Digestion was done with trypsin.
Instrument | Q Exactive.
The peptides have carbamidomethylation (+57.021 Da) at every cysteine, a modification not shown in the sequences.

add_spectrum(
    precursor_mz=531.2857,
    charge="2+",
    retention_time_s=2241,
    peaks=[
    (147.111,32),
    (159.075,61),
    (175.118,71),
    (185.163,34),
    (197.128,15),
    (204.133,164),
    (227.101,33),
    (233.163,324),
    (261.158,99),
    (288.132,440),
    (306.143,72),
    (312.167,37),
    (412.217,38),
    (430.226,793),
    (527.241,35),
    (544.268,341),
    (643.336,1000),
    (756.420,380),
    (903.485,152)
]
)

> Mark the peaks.
* 147.111 = y1+
* 159.075 = b2+
* 204.133 = y2+
* 227.101 = int. PE
* 233.163 = int. FI-CO
* 261.158 = int. FI
* 288.132 = b3-H2O+
* 306.143 = b3+
* 412.217 = y4-H2O+
* 430.226 = y4+
* 527.241 = y5-NH3+
* 544.268 = y5+
* 643.336 = y6+
* 756.420 = y7+
* 903.485 = y8+

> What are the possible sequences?
GTFIVNPEGK
Conf.: 99%

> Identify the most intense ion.
Assignment for m/z 643.336: y6+, i.e. the last 6 residues (VNPEGK), charge 1+.

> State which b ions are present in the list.
b2 and b3.

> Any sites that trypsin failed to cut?
No site was missed.

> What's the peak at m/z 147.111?
The peak at m/z 147.111 belongs to y1+, i.e. the last residue (K), charge 1+.